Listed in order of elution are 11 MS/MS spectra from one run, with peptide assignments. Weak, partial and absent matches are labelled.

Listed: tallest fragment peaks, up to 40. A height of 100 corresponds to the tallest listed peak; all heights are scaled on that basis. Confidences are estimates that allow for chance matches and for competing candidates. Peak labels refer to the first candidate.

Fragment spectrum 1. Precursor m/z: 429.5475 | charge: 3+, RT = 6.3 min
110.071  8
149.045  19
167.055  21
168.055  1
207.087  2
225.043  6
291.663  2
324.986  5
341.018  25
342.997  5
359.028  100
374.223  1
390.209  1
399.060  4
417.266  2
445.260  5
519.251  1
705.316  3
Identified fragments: 390.209 is y4 | 519.251 is y5 | 705.316 is y7 | 374.223 is b2 | 445.260 is b3 | 291.663 is b4++ | 417.266 is a3 | 110.071 is Imm-H
Suggested sequence: (+229.16)-SGAHGEEGSAR
ID confidence: 90%
Formula: C48[13C]4H84N17[15N]O20
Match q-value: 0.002
Precursor neutral mass: 1285.621 Da
Residues whose order the peaks leave open: S1-G2, G5-E6, G8-R11

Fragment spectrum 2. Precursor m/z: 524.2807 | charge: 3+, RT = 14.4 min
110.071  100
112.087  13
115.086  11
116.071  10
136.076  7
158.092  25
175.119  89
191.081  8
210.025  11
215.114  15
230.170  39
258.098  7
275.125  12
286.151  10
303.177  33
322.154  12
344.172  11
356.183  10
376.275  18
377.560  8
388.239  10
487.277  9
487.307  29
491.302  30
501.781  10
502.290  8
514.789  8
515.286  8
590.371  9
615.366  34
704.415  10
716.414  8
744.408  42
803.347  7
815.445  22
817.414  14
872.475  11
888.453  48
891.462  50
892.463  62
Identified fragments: 376.275 is y1 | 491.302 is y2 | 590.371 is y3 | 704.415 is y4 | 275.125 is b2 | 487.277 is b4 | 815.445 is y5-NH3 | 356.183 is b3-H2O | 110.071 is Imm-H | 230.170 is cleaved tag
Suggested sequence: HHVLHDQNVDK(+229.16)
ID confidence: 99%
Formula: C65[13C]4H108N21[15N]O20
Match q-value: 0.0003
Precursor neutral mass: 1569.820 Da
Residues whose order the peaks leave open: V3-L4, H5-Q7

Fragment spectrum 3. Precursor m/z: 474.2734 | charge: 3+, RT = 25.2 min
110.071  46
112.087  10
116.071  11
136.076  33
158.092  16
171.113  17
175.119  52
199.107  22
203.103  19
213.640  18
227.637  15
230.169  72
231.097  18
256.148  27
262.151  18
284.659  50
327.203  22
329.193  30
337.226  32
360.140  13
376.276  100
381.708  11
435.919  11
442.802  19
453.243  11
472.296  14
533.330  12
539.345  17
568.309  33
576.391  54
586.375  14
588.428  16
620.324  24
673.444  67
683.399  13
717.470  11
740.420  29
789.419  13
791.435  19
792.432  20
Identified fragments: 376.276 is y1 | 539.345 is y2 | 683.399 is y4 | 740.420 is y5 | 227.637 is b2++ | 256.148 is b3++ | 568.309 is b4 | 284.659 is b4++ | 110.071 is Imm-H | 136.076 is Imm-Y
Suggested sequence: (+229.16)-SHGGLGGSYK(+229.16)
ID confidence: 90%
Formula: C57[13C]8H103N15[15N]2O18
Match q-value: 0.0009
Precursor neutral mass: 1419.798 Da
Residues whose order the peaks leave open: S1-H2, G7-S8

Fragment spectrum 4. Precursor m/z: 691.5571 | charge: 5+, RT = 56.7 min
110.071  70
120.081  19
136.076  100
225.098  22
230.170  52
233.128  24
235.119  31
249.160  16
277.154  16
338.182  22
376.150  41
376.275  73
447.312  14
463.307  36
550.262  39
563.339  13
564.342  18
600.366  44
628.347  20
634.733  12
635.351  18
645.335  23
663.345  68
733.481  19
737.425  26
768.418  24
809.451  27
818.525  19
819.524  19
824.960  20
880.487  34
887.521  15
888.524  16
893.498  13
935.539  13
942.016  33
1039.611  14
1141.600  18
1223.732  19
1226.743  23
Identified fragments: 376.275 is y1 | 463.307 is y2 | 600.366 is y3 | 737.425 is y4 | 768.418 is y11++ | 824.960 is y12++ | 893.498 is y13++ | 942.016 is y14++ | 628.347 is y14+++ | 225.098 is b2 | 338.182 is b3 | 550.262 is b5 | 663.345 is b6 | 645.335 is b6-H2O | 635.351 is a6 | 235.119 is internal PH | 376.150 is internal PYD | 110.071 is Imm-H | 136.076 is Imm-Y | 230.170 is cleaved tag
Suggested sequence: HSLPDLPYDYGALEPHINAQIMQLHHSK(+229.16)
ID confidence: 90%
Formula: C153[13C]4H238N41[15N]O44S
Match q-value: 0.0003
Precursor neutral mass: 3452.749 Da
Residues whose order the peaks leave open: H1-S2, P4-D5, P7-E14, N18-L24

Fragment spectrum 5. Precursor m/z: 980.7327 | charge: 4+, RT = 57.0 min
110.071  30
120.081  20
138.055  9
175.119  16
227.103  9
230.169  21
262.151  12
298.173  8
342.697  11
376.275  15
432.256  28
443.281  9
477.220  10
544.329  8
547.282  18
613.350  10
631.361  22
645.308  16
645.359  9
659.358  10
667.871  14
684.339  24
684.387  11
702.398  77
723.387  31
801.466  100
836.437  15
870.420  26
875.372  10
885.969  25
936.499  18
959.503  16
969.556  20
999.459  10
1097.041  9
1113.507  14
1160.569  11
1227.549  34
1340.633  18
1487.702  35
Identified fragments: 175.119 is y1 | 262.151 is y2 | 432.256 is y4 | 547.282 is y5 | 684.339 is y6 | 870.420 is y7 | 999.459 is y8 | 1113.507 is y9 | 1227.549 is y10 | 1340.633 is y11 | 1487.702 is y12 | 443.281 is b3 | 544.329 is b4 | 631.361 is b5 | 702.398 is b6 | 801.466 is b7 | 969.556 is b9 | 659.358 is b12++ | 723.387 is b13++ | 836.437 is b15++ | 885.969 is b16++ | 959.503 is b17++ | 1160.569 is b20++ | 613.350 is b5-H2O | 684.387 is b6-H2O | 227.103 is internal PE | 477.220 is internal PNHQ | 645.308 is internal PAPNHQ | 110.071 is Imm-H | 120.081 is Imm-F | 230.169 is cleaved tag
Suggested sequence: (+229.16)-AAATSAVPAPNHQPEVFC(+57.02)NQIFINNEWHDAVSR
ID confidence: 99%
Formula: C170[13C]4H260N49[15N]O52S
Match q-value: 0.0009
Precursor neutral mass: 3918.902 Da
Residues whose order the peaks leave open: A1-A3, P8-A9, P10-H12, P14-E15, C18-Q20, A30-V31

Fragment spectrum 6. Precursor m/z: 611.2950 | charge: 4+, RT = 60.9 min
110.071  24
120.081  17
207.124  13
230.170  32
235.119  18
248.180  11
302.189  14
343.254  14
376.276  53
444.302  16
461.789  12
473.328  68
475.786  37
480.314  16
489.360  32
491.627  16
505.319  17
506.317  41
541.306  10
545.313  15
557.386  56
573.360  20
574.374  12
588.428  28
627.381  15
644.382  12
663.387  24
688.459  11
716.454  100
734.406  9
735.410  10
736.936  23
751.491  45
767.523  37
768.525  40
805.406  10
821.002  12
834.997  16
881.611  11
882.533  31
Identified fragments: no ion series assigned
Suggested sequence: unidentified
Precursor neutral mass: 2441.151 Da

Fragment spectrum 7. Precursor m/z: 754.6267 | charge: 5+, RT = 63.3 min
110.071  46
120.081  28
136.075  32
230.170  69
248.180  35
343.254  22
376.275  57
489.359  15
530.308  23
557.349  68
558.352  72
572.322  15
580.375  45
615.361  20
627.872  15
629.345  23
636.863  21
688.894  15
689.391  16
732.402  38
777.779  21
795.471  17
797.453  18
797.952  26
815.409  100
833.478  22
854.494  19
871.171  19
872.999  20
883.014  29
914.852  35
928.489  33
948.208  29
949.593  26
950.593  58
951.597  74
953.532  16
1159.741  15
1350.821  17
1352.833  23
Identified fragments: 833.478 is y13++ | 572.322 is b4 | 629.345 is b5 | 815.409 is b7 | 928.489 is b8 | 872.999 is y14-H2O++ | 110.071 is Imm-H | 120.081 is Imm-F | 230.170 is cleaved tag
Suggested sequence: (+229.16)-AAEAGADLVMLDNFK(+229.16)PEELHPTAATLK(+229.16)AR as its M+2 isotope
ID confidence: 55%
Close rivals: anything else (45%)
Precursor neutral mass: 3768.097 Da (M+2 peak)

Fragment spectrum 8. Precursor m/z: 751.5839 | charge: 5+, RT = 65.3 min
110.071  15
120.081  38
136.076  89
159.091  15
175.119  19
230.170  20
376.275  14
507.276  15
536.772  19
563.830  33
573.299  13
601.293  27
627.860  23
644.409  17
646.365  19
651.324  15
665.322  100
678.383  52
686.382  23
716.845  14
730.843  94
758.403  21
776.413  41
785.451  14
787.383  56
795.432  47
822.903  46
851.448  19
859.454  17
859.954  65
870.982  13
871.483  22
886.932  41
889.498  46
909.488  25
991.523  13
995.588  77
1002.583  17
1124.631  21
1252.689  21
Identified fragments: 175.119 is y1 | 563.830 is y8++ | 627.860 is y9++ | 678.383 is y10++ | 795.432 is y12++ | 859.954 is y13++ | 909.488 is y14++ | 851.448 is y20+++ | 536.772 is b8++ | 601.293 is b9++ | 665.322 is b10++ | 730.843 is b11++ | 787.383 is b12++ | 822.903 is b13++ | 886.932 is b14++ | 110.071 is Imm-H | 120.081 is Imm-F | 136.076 is Imm-Y | 230.170 is cleaved tag
Suggested sequence: (+229.16)-AYAANSHQEQMLAQYVESFTQGSIEAHK(+229.16)R as its M+1 isotope
ID confidence: 99%
Formula: C158[13C]8H256N44[15N]2O51S
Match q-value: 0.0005
Precursor neutral mass: 3752.883 Da (M+1 peak)
Residues whose order the peaks leave open: A1-Q8, S18-F19, G22-K28

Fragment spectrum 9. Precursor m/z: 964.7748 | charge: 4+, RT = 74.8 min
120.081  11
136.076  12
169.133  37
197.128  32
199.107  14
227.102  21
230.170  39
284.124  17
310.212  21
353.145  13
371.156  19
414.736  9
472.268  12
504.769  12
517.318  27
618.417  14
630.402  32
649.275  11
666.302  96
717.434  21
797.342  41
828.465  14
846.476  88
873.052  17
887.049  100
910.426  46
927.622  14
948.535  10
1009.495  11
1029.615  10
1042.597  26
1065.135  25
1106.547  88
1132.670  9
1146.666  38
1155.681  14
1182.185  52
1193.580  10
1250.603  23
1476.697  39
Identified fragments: 666.302 is y5 | 797.342 is y6 | 910.426 is y7 | 1009.495 is y8 | 1106.547 is y9 | 1193.580 is y10 | 1250.603 is y11 | 517.318 is b3 | 630.402 is b4 | 717.434 is b5 | 846.476 is b6 | 1042.597 is b8 | 1155.681 is b9 | 887.049 is b12++ | 1029.615 is b15++ | 1065.135 is b16++ | 1146.666 is b17++ | 1182.185 is b18++ | 649.275 is y5-NH3 | 828.465 is b6-H2O | 169.133 is internal PV-CO | 197.128 is internal PV | 199.107 is internal EP-CO | 227.102 is internal EP | 310.212 is internal PVL | 371.156 is internal AP(+15.99)EG | 618.417 is internal FLK(+229.16) | 927.622 is internal PVLFLK(+229.16) | 120.081 is Imm-F | 136.076 is Imm-Y | 230.170 is cleaved tag
Suggested sequence: (+229.16)-STVLSEPVLFLK(+229.16)PSTAYAP(+15.99)EGSPVLMPAYC(+57.02)R as its M+1 isotope
ID confidence: 85%
Close rivals: anything else (15%)
Formula: C170[13C]8H282N38[15N]2O50S2
Precursor neutral mass: 3855.070 Da (M+1 peak)
Residues whose order the peaks leave open: S1-V3, P7-V8, F10-K12, P13-T15, P19-E20, P27-R31

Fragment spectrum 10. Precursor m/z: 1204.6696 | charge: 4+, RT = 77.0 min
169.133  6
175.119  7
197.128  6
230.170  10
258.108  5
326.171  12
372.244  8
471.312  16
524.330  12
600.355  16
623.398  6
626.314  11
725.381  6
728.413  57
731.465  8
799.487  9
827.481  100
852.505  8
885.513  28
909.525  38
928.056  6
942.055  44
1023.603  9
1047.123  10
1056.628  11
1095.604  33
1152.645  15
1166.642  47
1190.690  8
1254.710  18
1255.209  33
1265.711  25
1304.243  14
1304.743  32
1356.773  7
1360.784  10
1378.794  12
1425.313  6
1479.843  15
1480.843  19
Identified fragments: 175.119 is y1 | 524.330 is y4 | 623.398 is y5 | 852.505 is y7 | 909.525 is y8 | 1095.604 is y9 | 1166.642 is y10 | 1265.711 is y11 | 1378.794 is y12 | 1479.843 is y13 | 372.244 is b2 | 471.312 is b3 | 600.355 is b4 | 728.413 is b5 | 827.481 is b6 | 1023.603 is b8 | 1152.645 is b9 | 885.513 is b12++ | 942.055 is b13++ | 1047.123 is b15++ | 1254.710 is b19++ | 1304.243 is b20++ | 1360.784 is b21++ | 799.487 is a6 | 169.133 is internal VP-CO | 197.128 is internal VP | 258.108 is internal EQ | 326.171 is internal PVE | 626.314 is internal PLSQAE | 731.465 is internal PYK(+229.16)I | 230.170 is cleaved tag | 1255.209 is b19++ M+1 | 1304.743 is b20++ M+1 | 1480.843 is y13 M+1
Suggested sequence: (+229.16)-AAVEQVPVEPYK(+229.16)IPLSQAEVIQEGSDVTLVAWGTQVHVIR as its M+1 isotope
ID confidence: 98%
Formula: C213[13C]8H355N53[15N]2O64
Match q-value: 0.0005
Precursor neutral mass: 4814.649 Da (M+1 peak)
Residues whose order the peaks leave open: A1-A2, P7-V8, P10-K12, P14-L15, S16-E19, Q22-V27, T34-Q35, H37-I39

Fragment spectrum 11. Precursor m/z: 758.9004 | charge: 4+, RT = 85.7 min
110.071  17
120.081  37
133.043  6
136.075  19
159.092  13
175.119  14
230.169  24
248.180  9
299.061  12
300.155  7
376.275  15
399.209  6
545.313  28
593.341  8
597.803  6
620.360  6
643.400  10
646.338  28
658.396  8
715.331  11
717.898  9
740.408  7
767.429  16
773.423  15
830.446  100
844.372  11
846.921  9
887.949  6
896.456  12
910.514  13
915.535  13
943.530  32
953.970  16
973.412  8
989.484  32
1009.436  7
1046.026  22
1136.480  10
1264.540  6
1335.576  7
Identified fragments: 175.119 is y1 | 593.341 is y5 | 740.408 is y6 | 910.514 is y8 | 597.803 is b11++ | 120.081 is Imm-F | 133.043 is Imm-C(cam) | 136.075 is Imm-Y
Suggested sequence: NC(+57.02)LLRPGSPAQVVQC(+57.02)ISELGIFGVYVR
ID confidence: 60%
Close rivals: anything else (40%)
Precursor neutral mass: 3031.572 Da

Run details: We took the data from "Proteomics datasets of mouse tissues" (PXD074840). The sample analysed here came from Mus musculus. Tissue lysis in RIPA, acetone precipitation, trypsin digestion, TMT11plex labelling, ZIC-HILIC glycopeptide enrichment; Vanquish Neo nanoLC, Orbitrap Exploris 240, DDA stepped HCD. Proteins were proteolysed with trypsin. Fragmentation by HCD; spectra measured on Orbitrap Exploris 240.